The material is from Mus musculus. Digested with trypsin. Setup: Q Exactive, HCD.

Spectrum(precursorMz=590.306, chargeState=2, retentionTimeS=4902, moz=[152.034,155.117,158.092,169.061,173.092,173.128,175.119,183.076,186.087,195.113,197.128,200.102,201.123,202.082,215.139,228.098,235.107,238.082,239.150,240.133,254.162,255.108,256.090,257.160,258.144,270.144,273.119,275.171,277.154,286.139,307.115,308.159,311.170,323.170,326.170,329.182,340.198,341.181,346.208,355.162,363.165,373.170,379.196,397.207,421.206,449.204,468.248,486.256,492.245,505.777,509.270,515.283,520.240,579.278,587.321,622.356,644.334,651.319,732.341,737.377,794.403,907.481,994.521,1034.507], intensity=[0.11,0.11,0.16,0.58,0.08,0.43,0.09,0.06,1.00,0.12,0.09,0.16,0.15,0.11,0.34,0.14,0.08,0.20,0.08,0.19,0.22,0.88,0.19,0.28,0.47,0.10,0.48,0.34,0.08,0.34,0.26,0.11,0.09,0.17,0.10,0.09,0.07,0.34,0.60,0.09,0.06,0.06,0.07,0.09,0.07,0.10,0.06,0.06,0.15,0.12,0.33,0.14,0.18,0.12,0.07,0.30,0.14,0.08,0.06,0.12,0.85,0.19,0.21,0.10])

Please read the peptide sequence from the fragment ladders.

Neutral precursor mass: 1178.597 Da, from m/z 590.306 at charge 2+.

y ladder as read from the C-terminus, with water plus a proton (19.018) as the base:
y2 275.171: +256.153 = a gap that may be K + Q (this step gives no order)
y3 346.208: +71.037 = A
y4 509.270: +163.062 = Y
y5 622.356: +113.086 = L/I
y6 737.377: +115.021 = D
y7 794.403: +57.026 = G
y8 907.481: +113.078 = L/I
y9 994.521: +87.040 = S
Whole peptide (MH+) minus the last y ion: 185.08 = a gap that may be A + N, or G + Q (this step gives no order)

The b ladder begins at 1.007 (a proton) and is read from the N-terminus:
b2 186.087: +185.080 = a gap that may be A + N, or G + Q (this step gives no order)
b3 273.119: +87.032 = S

Combined: [185.080 Da]SLGDLYA[256.153 Da]. These steps give only the mass of each gap. L stands for leucine or isoleucine, which have the same mass.

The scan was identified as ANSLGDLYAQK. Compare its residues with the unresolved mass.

185.080 Da is AN, whose residues add up to 185.080.
256.153 Da is QK, whose residues add up to 256.154.
Calculated mass 1178.593 Da; observed 1178.597 Da.

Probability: 99%
Annotation:
a2	158.092
b2-NH3	169.061
internal SL-CO	173.128
b2	186.087
internal AQ	200.102
internal SL	201.123
internal NS	202.082
internal YA	235.107
b3-H2O	255.108
b3-NH3	256.090
y2-H2O	257.160
y2-NH3	258.144
b3	273.119
y2	275.171
internal LY	277.154
internal LGD	286.139
y3-NH3	329.182
y3	346.208
internal YAQ	363.165
internal SLGD	373.170
internal GDLY	449.204
y4-NH3	492.245
y4	509.270
y5	622.356
y6	737.377
y7	794.403
y8	907.481
y9	994.521